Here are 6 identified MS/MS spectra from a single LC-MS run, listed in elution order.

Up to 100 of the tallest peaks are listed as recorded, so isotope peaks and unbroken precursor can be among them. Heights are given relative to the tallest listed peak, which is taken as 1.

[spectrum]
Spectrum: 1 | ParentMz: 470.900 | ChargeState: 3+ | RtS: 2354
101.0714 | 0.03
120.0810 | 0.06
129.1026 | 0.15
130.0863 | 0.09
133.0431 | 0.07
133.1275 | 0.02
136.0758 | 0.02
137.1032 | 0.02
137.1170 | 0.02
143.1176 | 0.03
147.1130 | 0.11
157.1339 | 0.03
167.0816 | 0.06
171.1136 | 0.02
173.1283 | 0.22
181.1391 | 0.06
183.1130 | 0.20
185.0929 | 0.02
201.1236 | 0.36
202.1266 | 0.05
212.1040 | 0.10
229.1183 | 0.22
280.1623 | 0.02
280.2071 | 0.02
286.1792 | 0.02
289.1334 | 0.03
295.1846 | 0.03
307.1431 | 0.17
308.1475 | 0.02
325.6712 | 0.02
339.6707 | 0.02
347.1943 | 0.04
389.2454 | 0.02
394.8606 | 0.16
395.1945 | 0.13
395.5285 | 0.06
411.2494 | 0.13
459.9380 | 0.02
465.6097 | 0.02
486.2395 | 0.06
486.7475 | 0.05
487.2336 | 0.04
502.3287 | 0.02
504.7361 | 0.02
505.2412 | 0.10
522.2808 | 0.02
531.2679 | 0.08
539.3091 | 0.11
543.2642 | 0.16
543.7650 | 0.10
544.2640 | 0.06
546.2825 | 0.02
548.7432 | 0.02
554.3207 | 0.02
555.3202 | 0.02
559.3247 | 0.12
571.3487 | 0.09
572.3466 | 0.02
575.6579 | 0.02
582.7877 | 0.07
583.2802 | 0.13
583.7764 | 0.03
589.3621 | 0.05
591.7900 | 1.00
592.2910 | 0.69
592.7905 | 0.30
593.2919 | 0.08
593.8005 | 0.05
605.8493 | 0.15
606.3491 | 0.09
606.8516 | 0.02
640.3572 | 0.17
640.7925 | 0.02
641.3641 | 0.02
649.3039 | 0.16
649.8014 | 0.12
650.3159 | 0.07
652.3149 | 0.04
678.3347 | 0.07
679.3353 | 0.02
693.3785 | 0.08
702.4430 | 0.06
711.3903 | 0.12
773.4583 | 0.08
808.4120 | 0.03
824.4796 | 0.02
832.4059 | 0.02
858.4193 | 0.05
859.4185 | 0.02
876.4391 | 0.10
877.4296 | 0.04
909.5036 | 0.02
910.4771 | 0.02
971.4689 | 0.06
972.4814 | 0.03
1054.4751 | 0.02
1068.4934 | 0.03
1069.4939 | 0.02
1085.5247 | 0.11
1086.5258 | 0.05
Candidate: IDPNYRFPTC(cam)K
Reliability: 0.99
Close rivals: none
Source protein: Triacylglycerol hydrolase DDHD2 (DDHD2, O94830) | Species: Homo sapiens | Neutral mass: 1409.678 Da
Marked peaks: imm F at 120.0810, y1-18 at 129.1026, y1-17 at 130.0863, imm C(cam) at 133.0431, imm Y at 136.0758, y1 at 147.1130, a2 at 201.1236, a2 iso1 at 202.1266, int. PN at 212.1040, b2 at 229.1183, y2-18 at 289.1334, y2 at 307.1431, y2 iso1 at 308.1475, y9(3+) at 394.8606, y9(3+) iso1 at 395.1945, y9(3+) iso2 at 395.5285, y7(2+) at 486.2395, y4-18 at 487.2336, y4 at 505.2412, int. PNYR at 531.2679, y8(2+) at 543.2642, y8(2+) iso1 at 543.7650, y8(2+) iso2 at 544.2640, y9-18(2+) at 582.7877, y9-17(2+) at 583.2802, y9-17(2+) iso1 at 583.7764, y9(2+) at 591.7900, y9(2+) iso1 at 592.2910, y9(2+) iso2 at 592.7905, y9(2+) iso3 at 593.2919, y10-17(2+) at 640.7925, y10(2+) at 649.3039, y10(2+) iso1 at 649.8014, y5 at 652.3149, int. PNYRF at 678.3347, int. PNYRF iso1 at 679.3353, y6 at 808.4120, y7 at 971.4689, y8-17 at 1068.4934, y8-17 iso1 at 1069.4939, y8 at 1085.5247, y8 iso1 at 1086.5258

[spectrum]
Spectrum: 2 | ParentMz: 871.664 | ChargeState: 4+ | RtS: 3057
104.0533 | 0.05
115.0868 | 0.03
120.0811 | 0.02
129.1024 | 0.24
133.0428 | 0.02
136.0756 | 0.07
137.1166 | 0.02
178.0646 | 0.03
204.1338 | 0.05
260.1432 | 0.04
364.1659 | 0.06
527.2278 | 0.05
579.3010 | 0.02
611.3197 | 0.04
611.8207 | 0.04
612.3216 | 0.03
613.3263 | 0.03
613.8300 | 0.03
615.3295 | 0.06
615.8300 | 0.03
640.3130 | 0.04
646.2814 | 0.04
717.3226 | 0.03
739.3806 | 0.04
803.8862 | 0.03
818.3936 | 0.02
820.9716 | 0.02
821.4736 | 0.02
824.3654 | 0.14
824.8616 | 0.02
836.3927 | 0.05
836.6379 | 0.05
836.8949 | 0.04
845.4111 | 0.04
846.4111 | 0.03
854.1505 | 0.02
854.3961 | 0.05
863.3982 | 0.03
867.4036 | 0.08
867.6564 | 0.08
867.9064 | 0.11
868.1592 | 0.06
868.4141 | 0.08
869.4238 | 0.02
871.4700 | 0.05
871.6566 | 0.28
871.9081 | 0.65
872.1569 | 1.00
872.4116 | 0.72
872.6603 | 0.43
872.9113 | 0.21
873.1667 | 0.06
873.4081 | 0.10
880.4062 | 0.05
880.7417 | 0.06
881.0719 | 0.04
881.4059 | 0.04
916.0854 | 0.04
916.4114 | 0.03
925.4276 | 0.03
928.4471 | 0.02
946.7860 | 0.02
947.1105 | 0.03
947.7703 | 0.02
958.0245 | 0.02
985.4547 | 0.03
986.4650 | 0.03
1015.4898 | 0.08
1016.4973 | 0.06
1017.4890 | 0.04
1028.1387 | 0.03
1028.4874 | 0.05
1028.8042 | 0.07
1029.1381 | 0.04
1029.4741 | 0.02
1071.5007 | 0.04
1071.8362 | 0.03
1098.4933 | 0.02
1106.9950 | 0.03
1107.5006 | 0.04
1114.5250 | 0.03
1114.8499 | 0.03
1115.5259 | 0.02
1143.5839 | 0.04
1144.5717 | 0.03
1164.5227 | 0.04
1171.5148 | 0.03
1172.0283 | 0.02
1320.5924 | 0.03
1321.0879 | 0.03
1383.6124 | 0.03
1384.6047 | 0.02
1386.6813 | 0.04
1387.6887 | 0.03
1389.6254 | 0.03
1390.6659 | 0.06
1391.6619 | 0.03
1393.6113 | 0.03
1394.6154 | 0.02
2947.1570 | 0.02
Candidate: AAMKEDAKPSKDNEDAFYNSQKFEVLYC(cam)GK
Reliability: 0.99
Close rivals: none
Source protein: TBC1 domain family member 4 (TBC1D4, O60343) | Species: Homo sapiens | Neutral mass: 3482.627 Da
Marked peaks: imm M at 104.0533, a2 at 115.0868, imm F at 120.0811, y1-18 at 129.1024, imm C(cam) at 133.0428, imm Y at 136.0756, y2 at 204.1338, y3 at 364.1659, y4 at 527.2278, b11(2+) at 579.3010, y5 at 640.3130, b6 at 646.2814, b7 at 717.3226, y6 at 739.3806, y13(2+) at 818.3936, b8 at 845.4111, b8 iso1 at 846.4111, precursor-17(4+) at 867.4036, precursor-17(4+) iso1 at 867.6564, precursor-17(4+) iso2 at 867.9064, precursor-17(4+) iso3 at 868.1592, precursor(4+) at 871.6566, precursor(4+) iso1 at 871.9081, precursor(4+) iso2 at 872.1569, precursor(4+) iso3 at 872.4116, y22(3+) at 880.4062, y22(3+) iso1 at 880.7417, y22(3+) iso2 at 881.0719, y22(3+) iso3 at 881.4059, y24(3+) at 946.7860, y8 at 1015.4898, y8 iso1 at 1016.4973, y26(3+) at 1028.1387, b20-17(2+) at 1098.4933, b20(2+) at 1106.9950, b20(2+) iso1 at 1107.5006, y28(3+) at 1114.5250, y28(3+) iso1 at 1114.8499, y9 at 1143.5839, b13 at 1386.6813, b13 iso1 at 1387.6887

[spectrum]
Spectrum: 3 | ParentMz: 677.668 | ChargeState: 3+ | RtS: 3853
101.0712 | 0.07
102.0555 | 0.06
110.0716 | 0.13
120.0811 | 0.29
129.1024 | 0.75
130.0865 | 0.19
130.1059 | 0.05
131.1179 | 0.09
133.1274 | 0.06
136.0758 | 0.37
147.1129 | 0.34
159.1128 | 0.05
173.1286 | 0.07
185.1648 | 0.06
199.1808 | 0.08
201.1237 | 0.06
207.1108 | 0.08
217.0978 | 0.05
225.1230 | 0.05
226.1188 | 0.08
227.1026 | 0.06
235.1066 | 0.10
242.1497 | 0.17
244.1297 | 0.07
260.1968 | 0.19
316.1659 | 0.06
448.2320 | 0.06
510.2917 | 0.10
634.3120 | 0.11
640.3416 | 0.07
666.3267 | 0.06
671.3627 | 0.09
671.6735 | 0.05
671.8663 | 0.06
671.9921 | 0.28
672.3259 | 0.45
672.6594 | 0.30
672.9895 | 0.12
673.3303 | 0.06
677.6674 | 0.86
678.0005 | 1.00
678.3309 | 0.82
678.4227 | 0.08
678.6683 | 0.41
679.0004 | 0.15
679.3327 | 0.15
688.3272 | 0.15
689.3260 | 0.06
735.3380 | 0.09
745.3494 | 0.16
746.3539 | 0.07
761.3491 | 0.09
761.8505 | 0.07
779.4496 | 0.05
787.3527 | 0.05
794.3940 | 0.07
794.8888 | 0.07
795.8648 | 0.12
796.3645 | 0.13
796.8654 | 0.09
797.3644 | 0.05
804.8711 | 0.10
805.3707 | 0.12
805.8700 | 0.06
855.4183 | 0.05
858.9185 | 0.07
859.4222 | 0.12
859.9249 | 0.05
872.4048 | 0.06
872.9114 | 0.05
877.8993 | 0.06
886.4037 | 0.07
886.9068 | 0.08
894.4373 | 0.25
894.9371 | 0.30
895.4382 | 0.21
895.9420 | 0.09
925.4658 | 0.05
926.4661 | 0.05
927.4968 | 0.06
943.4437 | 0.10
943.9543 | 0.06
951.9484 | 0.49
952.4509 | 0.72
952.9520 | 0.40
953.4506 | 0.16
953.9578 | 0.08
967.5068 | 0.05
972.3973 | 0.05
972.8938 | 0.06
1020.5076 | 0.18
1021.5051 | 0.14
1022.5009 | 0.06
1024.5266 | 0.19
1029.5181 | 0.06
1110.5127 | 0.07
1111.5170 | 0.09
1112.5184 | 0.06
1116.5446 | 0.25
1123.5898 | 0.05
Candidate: KDAEMDRIFANTESYLK
Reliability: 0.99
Close rivals: none
Source protein: Nuclear cap-binding protein subunit 1 (NCBP1, Q09161) | Species: Homo sapiens | Neutral mass: 2029.982 Da
Marked peaks: imm E at 102.0555, imm F at 120.0811, y1-18 at 129.1024, y1-17 at 130.0865, y1-18 iso1 at 130.1059, imm Y at 136.0758, y1 at 147.1129, b2-18 at 226.1188, b2-17 at 227.1026, b2 at 244.1297, y2 at 260.1968, y4 at 510.2917, y11(2+) at 671.3627, y11(2+) iso1 at 671.8663, precursor-17(3+) at 671.9921, precursor-17(3+) iso1 at 672.3259, precursor-17(3+) iso2 at 672.6594, precursor-17(3+) iso3 at 672.9895, precursor(3+) at 677.6674, precursor(3+) iso1 at 678.0005, precursor(3+) iso2 at 678.3309, precursor(3+) iso3 at 678.6683, b12-17(2+) at 688.3272, b13(2+) at 761.3491, b13(2+) iso1 at 761.8505, y13(2+) at 794.3940, y13(2+) iso1 at 794.8888, b14-18(2+) at 795.8648, b14-18(2+) iso1 at 796.3645, b14-18(2+) iso2 at 796.8654, b14-18(2+) iso3 at 797.3644, b14(2+) at 804.8711, b14(2+) iso1 at 805.3707, b14(2+) iso2 at 805.8700, y14(2+) at 858.9185, y14(2+) iso1 at 859.4222, y14(2+) iso2 at 859.9249, b15-17(2+) at 877.8993, b15(2+) at 886.4037, b15(2+) iso1 at 886.9068, y15(2+) at 894.4373, y15(2+) iso1 at 894.9371, y15(2+) iso2 at 895.4382, y15(2+) iso3 at 895.9420, y8 at 925.4658, y8 iso1 at 926.4661, y16-17(2+) at 943.4437, y16(2+) at 951.9484, y16(2+) iso1 at 952.4509, y16(2+) iso2 at 952.9520, y16(2+) iso3 at 953.4506

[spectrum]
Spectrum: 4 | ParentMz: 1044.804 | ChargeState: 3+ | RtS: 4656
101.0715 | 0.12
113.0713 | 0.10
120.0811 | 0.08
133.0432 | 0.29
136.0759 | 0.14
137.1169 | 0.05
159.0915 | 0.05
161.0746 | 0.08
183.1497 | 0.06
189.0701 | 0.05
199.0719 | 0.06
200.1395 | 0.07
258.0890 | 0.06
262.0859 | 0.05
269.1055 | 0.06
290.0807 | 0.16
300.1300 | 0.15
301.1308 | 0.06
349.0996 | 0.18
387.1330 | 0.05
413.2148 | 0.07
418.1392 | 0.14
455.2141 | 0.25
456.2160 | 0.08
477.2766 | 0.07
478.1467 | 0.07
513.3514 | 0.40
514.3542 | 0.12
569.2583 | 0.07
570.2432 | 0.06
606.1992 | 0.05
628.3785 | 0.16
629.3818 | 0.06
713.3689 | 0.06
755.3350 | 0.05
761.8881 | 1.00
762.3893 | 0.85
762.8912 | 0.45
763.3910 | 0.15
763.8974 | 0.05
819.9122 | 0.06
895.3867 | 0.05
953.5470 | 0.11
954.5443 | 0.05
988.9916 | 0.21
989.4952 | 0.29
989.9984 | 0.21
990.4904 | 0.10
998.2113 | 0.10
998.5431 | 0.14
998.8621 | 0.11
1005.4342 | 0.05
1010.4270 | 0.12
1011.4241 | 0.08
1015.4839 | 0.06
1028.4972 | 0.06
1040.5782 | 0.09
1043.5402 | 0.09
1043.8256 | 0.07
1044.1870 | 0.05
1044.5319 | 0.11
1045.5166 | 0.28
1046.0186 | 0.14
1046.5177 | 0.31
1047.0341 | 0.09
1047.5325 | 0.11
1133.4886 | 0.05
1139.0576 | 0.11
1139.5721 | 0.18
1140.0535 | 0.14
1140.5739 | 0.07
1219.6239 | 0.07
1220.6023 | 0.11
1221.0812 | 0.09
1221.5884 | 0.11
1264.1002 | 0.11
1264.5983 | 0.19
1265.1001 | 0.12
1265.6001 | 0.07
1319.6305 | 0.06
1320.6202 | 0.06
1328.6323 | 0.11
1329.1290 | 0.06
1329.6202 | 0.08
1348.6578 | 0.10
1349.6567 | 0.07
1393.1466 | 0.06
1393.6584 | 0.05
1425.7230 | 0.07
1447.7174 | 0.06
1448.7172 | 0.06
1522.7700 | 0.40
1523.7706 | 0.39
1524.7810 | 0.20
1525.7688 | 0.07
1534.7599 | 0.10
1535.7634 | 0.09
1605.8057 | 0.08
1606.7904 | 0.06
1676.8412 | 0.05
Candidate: GMC(cam)EQSYWNPLEDPPC(cam)QSPLDDPLRK
Reliability: 0.99
Close rivals: none
Source protein: Tetratricopeptide repeat protein 7B (TTC7B, Q86TV6) | Species: Homo sapiens | Neutral mass: 3131.390 Da
Marked peaks: imm Q at 101.0715, imm C(cam) at 133.0432, imm Y at 136.0759, imm W at 159.0915, a2 at 161.0746, b2 at 189.0701, y3-17(2+) at 200.1395, int. PC(cam) at 258.0890, int. C(cam)E-28 at 262.0859, int. C(cam)E at 290.0807, int. WN at 301.1308, b3 at 349.0996, int. C(cam)EQ at 418.1392, int. PLED at 455.2141, int. PLED iso1 at 456.2160, y8(2+) at 477.2766, b4 at 478.1467, y4 at 513.3514, y4 iso1 at 514.3542, b5 at 606.1992, y5 at 628.3785, y5 iso1 at 629.3818, y12(2+) at 713.3689, y13(2+) at 761.8881, y13(2+) iso1 at 762.3893, y13(2+) iso2 at 762.8912, y13(2+) iso3 at 763.3910, y8 at 953.5470, y8 iso1 at 954.5443, y17(2+) at 988.9916, y17(2+) iso1 at 989.4952, y17(2+) iso2 at 989.9984, y9 at 1040.5782, y19(2+) at 1139.0576, y20(2+) at 1220.6023, y21(2+) at 1264.1002, y21(2+) iso1 at 1264.5983, y21(2+) iso2 at 1265.1001, y21(2+) iso3 at 1265.6001, y22-17(2+) at 1319.6305, y12 at 1425.7230, y13 at 1522.7700, y13 iso1 at 1523.7706, y13 iso2 at 1524.7810

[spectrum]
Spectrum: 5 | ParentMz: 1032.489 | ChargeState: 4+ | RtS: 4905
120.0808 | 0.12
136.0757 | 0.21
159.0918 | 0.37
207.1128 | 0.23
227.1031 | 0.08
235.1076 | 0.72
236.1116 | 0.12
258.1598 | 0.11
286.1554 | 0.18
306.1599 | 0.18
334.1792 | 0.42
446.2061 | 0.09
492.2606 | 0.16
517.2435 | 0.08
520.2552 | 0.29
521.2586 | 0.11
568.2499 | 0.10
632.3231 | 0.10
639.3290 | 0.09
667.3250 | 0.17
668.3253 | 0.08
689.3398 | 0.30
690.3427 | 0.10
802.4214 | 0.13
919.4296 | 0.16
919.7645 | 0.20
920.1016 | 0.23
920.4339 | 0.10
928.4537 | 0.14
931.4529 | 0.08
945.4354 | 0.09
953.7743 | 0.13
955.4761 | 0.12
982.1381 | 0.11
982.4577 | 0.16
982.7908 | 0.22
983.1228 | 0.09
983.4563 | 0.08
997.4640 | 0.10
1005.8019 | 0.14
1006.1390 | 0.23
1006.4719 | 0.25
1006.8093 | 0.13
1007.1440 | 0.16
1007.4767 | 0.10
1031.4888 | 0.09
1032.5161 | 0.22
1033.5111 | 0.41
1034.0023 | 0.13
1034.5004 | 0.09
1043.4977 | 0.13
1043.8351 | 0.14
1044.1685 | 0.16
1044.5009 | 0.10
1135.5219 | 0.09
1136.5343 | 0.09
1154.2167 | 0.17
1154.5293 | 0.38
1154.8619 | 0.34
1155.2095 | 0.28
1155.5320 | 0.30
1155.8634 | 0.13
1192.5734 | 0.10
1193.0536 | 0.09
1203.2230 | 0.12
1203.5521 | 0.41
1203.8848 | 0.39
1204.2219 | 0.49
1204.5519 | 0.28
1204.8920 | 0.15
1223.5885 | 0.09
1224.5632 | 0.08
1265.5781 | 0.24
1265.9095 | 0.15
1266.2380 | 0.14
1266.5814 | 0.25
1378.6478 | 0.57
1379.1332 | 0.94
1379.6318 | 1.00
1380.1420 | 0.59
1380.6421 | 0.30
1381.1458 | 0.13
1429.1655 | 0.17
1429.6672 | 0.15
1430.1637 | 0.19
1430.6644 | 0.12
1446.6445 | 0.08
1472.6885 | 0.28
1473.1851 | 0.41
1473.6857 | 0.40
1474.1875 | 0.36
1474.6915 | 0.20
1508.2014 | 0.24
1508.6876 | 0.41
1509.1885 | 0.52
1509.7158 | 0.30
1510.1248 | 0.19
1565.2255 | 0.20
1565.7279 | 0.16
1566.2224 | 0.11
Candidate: YAVWFGGSMLASTPEFYQVC(cam)HTKKDYEEIGPSIC(cam)R
Reliability: 0.99
Close rivals: none
Source protein: Actin-related protein 3 (ACTR3, P61158) | Species: Homo sapiens | Neutral mass: 4125.927 Da
Marked peaks: imm F at 120.0808, imm Y at 136.0757, imm W at 159.0918, a2 at 207.1128, int. PE at 227.1031, b2 at 235.1076, b2 iso1 at 236.1116, int. VW-28 at 258.1598, int. VW at 286.1554, b3 at 334.1792, a4 at 492.2606, b4 at 520.2552, b4 iso1 at 521.2586, y5 at 632.3231, a5 at 639.3290, b5 at 667.3250, b5 iso1 at 668.3253, y6 at 689.3398, y6 iso1 at 690.3427, y7 at 802.4214, y22(3+) at 919.4296, y22(3+) iso1 at 919.7645, y22(3+) iso2 at 920.1016, y22(3+) iso3 at 920.4339, y8 at 931.4529, y24(3+) at 982.1381, y25(3+) at 1005.8019, y25(3+) iso1 at 1006.1390, y25(3+) iso2 at 1006.4719, y25(3+) iso3 at 1006.8093, y26(3+) at 1043.4977, y26(3+) iso1 at 1043.8351, y26(3+) iso2 at 1044.1685, y26(3+) iso3 at 1044.5009, y30(3+) at 1154.2167, y31(3+) at 1203.2230, y31(3+) iso1 at 1203.5521, y31(3+) iso2 at 1203.8848, y31(3+) iso3 at 1204.2219, y10 at 1223.5885, y20(2+) at 1265.5781, y22(2+) at 1378.6478, y23(2+) at 1429.1655, y23(2+) iso1 at 1429.6672, y23(2+) iso2 at 1430.1637, y23(2+) iso3 at 1430.6644, y24(2+) at 1472.6885, y24(2+) iso1 at 1473.1851, y24(2+) iso2 at 1473.6857, y24(2+) iso3 at 1474.1875, y25(2+) at 1508.2014

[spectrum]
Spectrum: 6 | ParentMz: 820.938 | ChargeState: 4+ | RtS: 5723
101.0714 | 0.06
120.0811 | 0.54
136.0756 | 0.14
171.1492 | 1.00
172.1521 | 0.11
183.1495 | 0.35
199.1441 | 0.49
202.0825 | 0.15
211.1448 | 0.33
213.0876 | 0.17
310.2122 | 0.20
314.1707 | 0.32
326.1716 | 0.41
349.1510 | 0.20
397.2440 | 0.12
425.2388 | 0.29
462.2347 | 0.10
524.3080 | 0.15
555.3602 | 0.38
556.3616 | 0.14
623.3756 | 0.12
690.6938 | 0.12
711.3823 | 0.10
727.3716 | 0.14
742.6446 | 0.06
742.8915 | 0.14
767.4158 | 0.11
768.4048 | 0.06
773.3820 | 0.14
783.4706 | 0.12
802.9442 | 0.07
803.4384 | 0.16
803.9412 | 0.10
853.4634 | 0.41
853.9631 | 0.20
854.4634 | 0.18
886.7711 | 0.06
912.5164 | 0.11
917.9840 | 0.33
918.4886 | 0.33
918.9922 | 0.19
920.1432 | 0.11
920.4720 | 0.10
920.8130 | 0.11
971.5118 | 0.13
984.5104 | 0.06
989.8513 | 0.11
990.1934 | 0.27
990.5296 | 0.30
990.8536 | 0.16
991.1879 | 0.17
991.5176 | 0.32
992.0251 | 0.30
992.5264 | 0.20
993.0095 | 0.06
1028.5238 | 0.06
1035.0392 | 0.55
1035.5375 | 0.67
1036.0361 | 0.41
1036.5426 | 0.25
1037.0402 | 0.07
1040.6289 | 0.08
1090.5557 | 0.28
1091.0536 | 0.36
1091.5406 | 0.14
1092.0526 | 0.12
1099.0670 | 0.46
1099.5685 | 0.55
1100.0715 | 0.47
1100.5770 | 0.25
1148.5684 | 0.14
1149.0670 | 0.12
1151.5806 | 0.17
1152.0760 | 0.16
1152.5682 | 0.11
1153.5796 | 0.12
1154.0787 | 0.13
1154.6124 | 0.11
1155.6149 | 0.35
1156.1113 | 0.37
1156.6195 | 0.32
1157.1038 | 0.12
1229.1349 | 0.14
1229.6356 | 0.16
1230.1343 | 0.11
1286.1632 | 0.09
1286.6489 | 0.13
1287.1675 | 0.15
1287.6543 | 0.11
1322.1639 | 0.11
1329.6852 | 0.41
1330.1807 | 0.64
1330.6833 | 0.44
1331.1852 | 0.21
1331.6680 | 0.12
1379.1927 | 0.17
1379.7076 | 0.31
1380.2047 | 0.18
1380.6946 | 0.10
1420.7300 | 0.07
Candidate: VVDPIVSNFLQSFETAIEHNKEVEPLLGR
Reliability: 0.99
Close rivals: none
Source protein: DNA-directed RNA polymerase III subunit RPC1 (POLR3A, O14802) | Species: Homo sapiens | Neutral mass: 3279.723 Da
Marked peaks: imm Q at 101.0714, imm F at 120.0811, a2 at 171.1492, a2 iso1 at 172.1521, int. PI-28 at 183.1495, b2 at 199.1441, int. SN at 202.0825, int. PI at 211.1448, int. DP at 213.0876, int. PIV at 310.2122, b3 at 314.1707, int. DPI at 326.1716, int. SNF at 349.1510, int. PIVS at 397.2440, int. VDPI at 425.2388, int. SNFL at 462.2347, b5 at 524.3080, y5 at 555.3602, y5 iso1 at 556.3616, b6 at 623.3756, y26(4+) at 742.6446, y26(4+) iso1 at 742.8915, y13(2+) at 767.4158, y7 at 783.4706, y14(2+) at 802.9442, y15(2+) at 853.4634, y15(2+) iso1 at 853.9631, y15(2+) iso2 at 854.4634, y8 at 912.5164, y16(2+) at 917.9840, y16(2+) iso1 at 918.4886, y16(2+) iso2 at 918.9922, b9 at 971.5118, y26(3+) at 989.8513, y26(3+) iso1 at 990.1934, y26(3+) iso2 at 990.5296, y18(2+) at 1035.0392, y18(2+) iso1 at 1035.5375, y18(2+) iso2 at 1036.0361, y18(2+) iso3 at 1036.5426, y19-17(2+) at 1090.5557, y19-17(2+) iso1 at 1091.0536, y19(2+) at 1099.0670, y19(2+) iso1 at 1099.5685, y19(2+) iso2 at 1100.0715, y19(2+) iso3 at 1100.5770, y20(2+) at 1155.6149, y20(2+) iso1 at 1156.1113, y20(2+) iso2 at 1156.6195, y21(2+) at 1229.1349, y21(2+) iso1 at 1229.6356, y21(2+) iso2 at 1230.1343, y22(2+) at 1286.1632, y23(2+) at 1329.6852, y23(2+) iso1 at 1330.1807, y23(2+) iso2 at 1330.6833, y23(2+) iso3 at 1331.1852, y24(2+) at 1379.1927, y12 at 1420.7300

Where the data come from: Source organism: Homo sapiens. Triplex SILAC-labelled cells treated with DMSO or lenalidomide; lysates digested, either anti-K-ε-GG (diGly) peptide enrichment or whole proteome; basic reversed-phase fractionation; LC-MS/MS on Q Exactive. Recorded for this sample: extract: whole proteome; method: triplex SILAC (light/medium/heavy), basic reversed-phase fractionation, Q Exactive; silac mix: light DMSO, medium lenalidomide 1 uM, heavy lenalidomide 10 uM; fraction: 06. Proteolysis was carried out with trypsin. MS/MS fragmentation: HCD.